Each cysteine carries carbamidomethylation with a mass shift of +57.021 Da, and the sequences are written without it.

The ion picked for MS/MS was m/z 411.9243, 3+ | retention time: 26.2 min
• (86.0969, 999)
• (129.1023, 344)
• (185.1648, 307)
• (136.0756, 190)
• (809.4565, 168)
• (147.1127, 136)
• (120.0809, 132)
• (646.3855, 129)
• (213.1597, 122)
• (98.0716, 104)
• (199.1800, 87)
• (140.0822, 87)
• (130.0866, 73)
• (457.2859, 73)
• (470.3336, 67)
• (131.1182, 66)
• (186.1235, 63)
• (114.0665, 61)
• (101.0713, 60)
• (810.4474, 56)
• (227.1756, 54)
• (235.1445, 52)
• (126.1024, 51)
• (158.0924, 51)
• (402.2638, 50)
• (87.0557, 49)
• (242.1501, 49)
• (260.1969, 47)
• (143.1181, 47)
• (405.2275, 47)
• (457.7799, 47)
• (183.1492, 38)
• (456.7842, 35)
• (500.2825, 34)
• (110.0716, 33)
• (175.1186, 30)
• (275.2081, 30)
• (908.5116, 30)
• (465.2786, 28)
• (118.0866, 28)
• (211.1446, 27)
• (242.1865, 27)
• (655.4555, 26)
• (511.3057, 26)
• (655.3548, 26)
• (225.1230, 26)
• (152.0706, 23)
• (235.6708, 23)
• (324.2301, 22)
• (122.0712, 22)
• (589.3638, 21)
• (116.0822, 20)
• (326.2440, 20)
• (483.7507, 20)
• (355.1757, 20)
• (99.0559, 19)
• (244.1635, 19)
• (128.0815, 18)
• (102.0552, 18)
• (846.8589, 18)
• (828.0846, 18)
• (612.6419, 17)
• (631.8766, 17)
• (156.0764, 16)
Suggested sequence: VLLVYGGGSIKK (99%)
Mods: none
Calculated monoisotopic mass: 1232.7493 Da
Mass error: +1.5 ppm
Matched intensity: 60%
Bonds covered: 7 of 11
From protein: Alcohol dehydrogenase, iron-dependent (ANACAC_01371, B0MCS9)
Position in protein: 32-43
Taxon: Anaerostipes caccae
Fragment ions:
86.0969	immonium L/I
129.1023	y1-H2O+
130.0866	y1-NH3+
136.0756	immonium Y
147.1127	y1+
185.1648	a2+
199.1800	internal-LL-CO
213.1597	b2+
227.1756	internal-LL
242.1865	internal-IK
275.2081	y2+
326.2440	b3+
405.2275	y8++
511.3057	y10++
589.3638	y6+
646.3855	y7+
809.4565	y8+
908.5116	y9+

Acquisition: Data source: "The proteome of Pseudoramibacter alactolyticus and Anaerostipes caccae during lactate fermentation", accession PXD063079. Species listed for the study: Anaerostipes caccae and Pseudoramibacter alactolyticus. Sample details: material: cells; time: mid-exponential phase. Peptides were produced with trypsin as the protease. Acquisition details: instrument Q Exactive, fragmentation HCD.